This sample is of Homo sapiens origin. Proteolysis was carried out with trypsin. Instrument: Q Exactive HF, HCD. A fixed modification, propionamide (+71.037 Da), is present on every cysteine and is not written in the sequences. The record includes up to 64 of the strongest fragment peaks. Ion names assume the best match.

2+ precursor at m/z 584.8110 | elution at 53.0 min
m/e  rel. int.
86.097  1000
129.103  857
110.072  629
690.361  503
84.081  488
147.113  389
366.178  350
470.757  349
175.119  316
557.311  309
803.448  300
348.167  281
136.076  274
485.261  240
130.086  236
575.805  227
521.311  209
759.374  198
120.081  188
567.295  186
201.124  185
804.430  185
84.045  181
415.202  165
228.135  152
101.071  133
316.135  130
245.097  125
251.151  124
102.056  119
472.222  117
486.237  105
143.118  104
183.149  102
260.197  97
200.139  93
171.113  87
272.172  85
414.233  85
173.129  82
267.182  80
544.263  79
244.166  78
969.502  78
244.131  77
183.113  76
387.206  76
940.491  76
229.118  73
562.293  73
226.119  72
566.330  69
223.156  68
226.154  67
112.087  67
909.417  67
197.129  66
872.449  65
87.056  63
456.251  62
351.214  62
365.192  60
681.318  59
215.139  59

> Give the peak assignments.
immonium L/I = 86.097, y1-H2O+ = 129.103, immonium H = 110.072, y7+ = 690.361, immonium K-NH3 = 84.081, y1+ = 147.113, b3+ = 366.178, y9++ = 470.757, y8+ = 803.448, b3-H2O+ = 348.167, y1-NH3+ = 130.086, p-H2O++ = 575.805, a2+ = 201.124, immonium E-H2O = 84.045, int(HL) = 251.151, a1+ = 102.056, int(LG-CO) = 143.118, y2+ = 260.197, int(LG) = 171.113, y9+ = 940.491, b2+ = 229.118, int(HL-CO) = 223.156, b9+ = 909.417

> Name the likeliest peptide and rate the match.
EVHLGACGALK
Assignment confidence: 0.99

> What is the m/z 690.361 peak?
m/z 690.361 corresponds to y7+, i.e. the last 7 residues (GACGALK), charge 1+.

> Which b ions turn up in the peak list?
b2, b3 and b9.

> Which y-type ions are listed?
y1, y2, y7, y8 and y9.